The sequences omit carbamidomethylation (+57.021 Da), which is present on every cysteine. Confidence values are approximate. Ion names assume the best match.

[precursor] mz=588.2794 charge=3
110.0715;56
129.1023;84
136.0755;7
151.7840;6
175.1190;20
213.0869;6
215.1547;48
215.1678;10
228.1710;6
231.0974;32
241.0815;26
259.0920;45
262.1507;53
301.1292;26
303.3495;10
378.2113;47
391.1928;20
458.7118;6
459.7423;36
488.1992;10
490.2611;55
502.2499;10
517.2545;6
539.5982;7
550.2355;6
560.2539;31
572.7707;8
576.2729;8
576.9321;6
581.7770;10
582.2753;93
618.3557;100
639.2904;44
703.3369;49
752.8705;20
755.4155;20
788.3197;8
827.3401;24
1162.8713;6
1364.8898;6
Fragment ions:
y(1) +R	175.1190
y(2) +S	262.1507
y(3) +E	391.1928
y(4) +V	490.2611
y(5) +K	618.3557
y(6) +H	755.4155
y(6)++	378.2113
y(7)++ +Y	459.7423
y(8)++ +D	517.2545
y(9)++ +E	581.7770
y(10)++ +D	639.2904
y(11)++ +K	703.3369
y(12)++ +V	752.8705
y(12)+++	502.2499
b(2) +EE	259.0920
y(9)-H2O++	572.7707
b(2)-H2O	241.0815
b(7)-H2O	827.3401
a(2)	231.0974
precursor-H2O+++	582.2753
internal-VK	228.1710
internal-YH	301.1292
internal-KDED	488.1992
H immonium	110.0715
Y immonium	136.0755
Best match: EEVKDEDYHKVESR
Confidence in the match: secure
Modified residues: none; Chemical formula: C74H115N21O29; Error: -0.3 ppm; Bonds covered: 12 of 13; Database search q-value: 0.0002; Measured neutral mass: 1761.816 Da

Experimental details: Recorded for this sample: organism: microbial mat metagenome (Epsilon- and Gammaproteobacteria); material: filamentous microbial biofilm; setting: shallow-water marine gas vent, about 3 m depth; extract: total protein, Laemmli buffer and urea, in-gel trypsin digest; method: label-free nanoLC-MS/MS, C18, Q Exactive HF, data-dependent acquisition. Protease: trypsin.